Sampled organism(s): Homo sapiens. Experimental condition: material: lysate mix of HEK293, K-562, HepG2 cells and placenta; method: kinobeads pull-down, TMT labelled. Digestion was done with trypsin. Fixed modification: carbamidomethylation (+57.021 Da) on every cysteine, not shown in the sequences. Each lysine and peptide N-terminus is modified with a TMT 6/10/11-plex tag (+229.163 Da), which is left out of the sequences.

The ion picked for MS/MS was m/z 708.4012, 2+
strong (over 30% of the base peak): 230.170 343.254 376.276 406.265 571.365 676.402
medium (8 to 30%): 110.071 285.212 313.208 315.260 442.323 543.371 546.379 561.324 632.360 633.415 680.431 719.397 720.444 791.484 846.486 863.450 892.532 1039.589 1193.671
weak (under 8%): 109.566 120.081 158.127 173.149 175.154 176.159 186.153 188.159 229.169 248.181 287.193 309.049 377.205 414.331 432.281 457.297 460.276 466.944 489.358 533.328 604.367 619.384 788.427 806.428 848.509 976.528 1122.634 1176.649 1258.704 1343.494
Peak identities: {"376.28": "y1", "489.36": "y2", "546.38": "y3", "633.42": "y4", "720.44": "y5", "791.48": "y6", "892.53": "y7", "1039.59": "y8", "377.21": "b1", "460.28": "b2-CH4SO", "561.32": "b3-CH4SO", "632.36": "b4-CH4SO", "806.43": "b6-CH4SO", "863.45": "b7-CH4SO", "976.53": "b8-CH4SO", "676.40": "precursor-CH4SO++", "120.08": "imm(F)", "230.17": "tag ion"}
ID: M(ox)FTASSGIK
Reliability: secure
Runners-up: none found
Molecular formula: C57[13C]8H108N12[15N]2O18S
Monoisotopic mass: 1414.7896 Da
Error: -1.2 ppm
Bonds covered: 8 of 8
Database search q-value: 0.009
Precursor neutral mass: 1414.788 Da